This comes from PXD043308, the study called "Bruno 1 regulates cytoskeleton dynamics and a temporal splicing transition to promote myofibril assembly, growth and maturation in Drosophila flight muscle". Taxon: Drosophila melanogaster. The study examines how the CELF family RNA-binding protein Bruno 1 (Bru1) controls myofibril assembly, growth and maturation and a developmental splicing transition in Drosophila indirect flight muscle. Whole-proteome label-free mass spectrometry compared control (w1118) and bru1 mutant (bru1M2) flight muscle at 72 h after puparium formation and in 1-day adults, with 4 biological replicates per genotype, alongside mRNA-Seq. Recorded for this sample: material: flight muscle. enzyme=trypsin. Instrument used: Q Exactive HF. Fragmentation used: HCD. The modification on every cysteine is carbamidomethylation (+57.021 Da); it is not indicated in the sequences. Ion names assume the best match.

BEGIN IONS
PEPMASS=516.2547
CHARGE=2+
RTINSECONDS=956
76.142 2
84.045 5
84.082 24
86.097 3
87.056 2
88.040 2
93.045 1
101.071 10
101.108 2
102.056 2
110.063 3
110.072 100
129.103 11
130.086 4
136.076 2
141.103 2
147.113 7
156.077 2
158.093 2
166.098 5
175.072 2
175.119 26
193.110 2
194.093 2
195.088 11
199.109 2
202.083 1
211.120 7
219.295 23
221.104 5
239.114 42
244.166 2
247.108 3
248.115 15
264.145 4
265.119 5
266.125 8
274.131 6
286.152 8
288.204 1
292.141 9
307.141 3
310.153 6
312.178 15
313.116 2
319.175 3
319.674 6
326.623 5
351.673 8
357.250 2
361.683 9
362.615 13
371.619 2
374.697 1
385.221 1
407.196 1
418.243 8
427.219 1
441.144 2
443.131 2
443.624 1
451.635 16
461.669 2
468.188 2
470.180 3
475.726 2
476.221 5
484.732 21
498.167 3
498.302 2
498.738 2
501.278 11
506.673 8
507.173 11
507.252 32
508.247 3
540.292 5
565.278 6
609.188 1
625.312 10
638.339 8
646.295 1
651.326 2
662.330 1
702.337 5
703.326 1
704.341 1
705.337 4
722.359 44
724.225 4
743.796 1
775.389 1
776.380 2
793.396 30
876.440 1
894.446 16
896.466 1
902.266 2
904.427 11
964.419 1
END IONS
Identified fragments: 175.119 is y1+, 312.178 is y2+, 625.312 is y5+, 722.359 is y6+, 361.683 is y6++, 793.396 is y7+, 894.446 is y8+, 239.114 is b2+, 310.153 is b3+, 158.093 is y1-NH3+, 705.337 is y6-NH3+, 775.389 is y7-H2O+, 876.440 is y8-H2O+, 221.104 is b2-H2O+, 292.141 is b3-H2O+, 211.120 is a2+, 507.252 is p-H2O++, 84.045 is immonium E-H2O, 102.056 is immonium E, 110.072 is immonium H
Candidate: HTAPPSEHR
Assignment confidence: confident
Close rivals: none close
Calculated mass: 1030.4944 Da
Explained intensity: 49%
Bonds covered: 6 of 8
Species: Drosophila melanogaster
Measured neutral mass: 1030.495 Da
Order not shown by the fragments: P5-E7